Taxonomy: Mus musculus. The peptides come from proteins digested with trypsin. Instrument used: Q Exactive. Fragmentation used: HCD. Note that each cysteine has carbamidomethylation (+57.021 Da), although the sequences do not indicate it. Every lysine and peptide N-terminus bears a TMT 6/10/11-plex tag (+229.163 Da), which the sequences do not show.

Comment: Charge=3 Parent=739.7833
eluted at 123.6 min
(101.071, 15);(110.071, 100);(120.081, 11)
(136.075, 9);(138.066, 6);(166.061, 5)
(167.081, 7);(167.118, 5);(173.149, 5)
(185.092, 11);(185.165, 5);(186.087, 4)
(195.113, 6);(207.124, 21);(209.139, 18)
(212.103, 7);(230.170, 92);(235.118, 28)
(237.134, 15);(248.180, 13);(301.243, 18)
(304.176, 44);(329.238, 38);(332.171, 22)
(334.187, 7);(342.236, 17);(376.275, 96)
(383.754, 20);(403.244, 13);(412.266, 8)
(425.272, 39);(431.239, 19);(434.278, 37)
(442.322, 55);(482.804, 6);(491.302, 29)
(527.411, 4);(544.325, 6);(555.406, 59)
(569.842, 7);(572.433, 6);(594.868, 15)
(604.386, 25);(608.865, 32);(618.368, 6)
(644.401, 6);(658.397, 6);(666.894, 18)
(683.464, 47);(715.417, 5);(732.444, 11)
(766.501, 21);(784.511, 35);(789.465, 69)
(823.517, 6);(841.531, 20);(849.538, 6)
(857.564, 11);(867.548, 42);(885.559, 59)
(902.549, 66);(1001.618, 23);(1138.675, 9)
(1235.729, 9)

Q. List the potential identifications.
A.
#1 VLLQTTPPHVIGQLDK - 0.99

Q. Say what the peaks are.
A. 376.275 [y1] | 491.302 [y2] | 604.386 [y3] | 732.444 [y4] | 789.465 [y5] | 902.549 [y6] | 1001.618 [y7] | 1138.675 [y8] | 569.842 [y8^2+] | 1235.729 [y9] | 618.368 [y9^2+] | 666.894 [y10^2+] | 329.238 [b1] | 442.322 [b2] | 555.406 [b3] | 683.464 [b4] | 784.511 [b5] | 885.559 [b6] | 608.865 [b9^2+] | 658.397 [b10^2+] | 715.417 [y4-17] | 766.501 [b5-18] | 867.548 [b6-18] | 301.243 [a1] | 527.411 [a3] | 857.564 [a6] | 167.118 [int(PP-28)] | 186.087 [int(GQ)] | 195.113 [int(PP)] | 207.124 [int(PH-28)] | 209.139 [int(HV-28)] | 235.118 [int(PH)] | 237.134 [int(HV)] | 332.171 [int(PPH)] | 334.187 [int(PHV)] | 431.239 [int(PPHV)] | 544.325 [int(PPHVI)] | 101.071 [Imm-Q] | 110.071 [Imm-H] | 230.170 [cleaved tag]

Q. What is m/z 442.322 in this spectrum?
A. m/z 442.322 is due to b2, that is, the first 2 residues (VL), charge 1+.

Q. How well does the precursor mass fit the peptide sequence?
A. Taking 739.7839 as the calculated m/z, the error equals -0.8 ppm.

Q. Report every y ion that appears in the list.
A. y1, y2, y3, y4, y5, y6, y7, y8, y9 and y10.